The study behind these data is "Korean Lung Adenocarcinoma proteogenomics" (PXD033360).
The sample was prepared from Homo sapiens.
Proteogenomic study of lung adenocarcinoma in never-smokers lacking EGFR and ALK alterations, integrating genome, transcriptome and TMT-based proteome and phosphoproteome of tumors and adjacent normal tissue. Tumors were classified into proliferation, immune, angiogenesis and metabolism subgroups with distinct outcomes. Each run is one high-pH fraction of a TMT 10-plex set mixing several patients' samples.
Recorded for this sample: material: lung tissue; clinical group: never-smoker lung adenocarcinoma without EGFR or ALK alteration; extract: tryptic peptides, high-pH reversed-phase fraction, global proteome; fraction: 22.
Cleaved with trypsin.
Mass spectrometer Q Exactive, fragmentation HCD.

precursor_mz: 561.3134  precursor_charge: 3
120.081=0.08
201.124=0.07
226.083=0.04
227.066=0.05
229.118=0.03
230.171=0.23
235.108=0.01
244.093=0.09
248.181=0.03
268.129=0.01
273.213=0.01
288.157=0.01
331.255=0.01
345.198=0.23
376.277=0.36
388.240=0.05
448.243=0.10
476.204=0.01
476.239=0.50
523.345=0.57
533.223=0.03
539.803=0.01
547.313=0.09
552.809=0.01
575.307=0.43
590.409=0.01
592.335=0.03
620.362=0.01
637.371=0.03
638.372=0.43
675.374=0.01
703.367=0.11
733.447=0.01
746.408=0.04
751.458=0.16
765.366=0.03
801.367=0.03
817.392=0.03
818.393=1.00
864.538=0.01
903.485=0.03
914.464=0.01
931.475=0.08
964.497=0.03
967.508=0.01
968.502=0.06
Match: (+229.16)-DMVQDLLDFK(+229.16) [secure]
Mods: a TMT 6/10/11-plex tag on the N-terminus and a TMT 6/10/11-plex tag on K10
Elemental formula: C70[13C]8H126N14[15N]2O22S
Explained intensity: 89%
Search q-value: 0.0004
From protein: Cullin-4A (CUL4A, Q13619)
Residues: 360-369
Taxon: Homo sapiens
Labelled peaks: 120.081 [immonium F], 201.124 [internal-DL-CO], 229.118 [internal-DL], 230.171 [cleaved tag], 244.093 [internal-QD], 345.198 [b1], 376.277 [y1], 448.243 [a2], 476.239 [b2], 523.345 [y2], 547.313 [a3], 575.307 [b3], 620.362 [y3-H2O], 638.372 [y3], 675.374 [a4], 703.367 [b4], 733.447 [y4-H2O], 751.458 [y4], 801.367 [b5-NH3], 818.393 [b5], 864.538 [y5], 903.485 [a6], 931.475 [b6]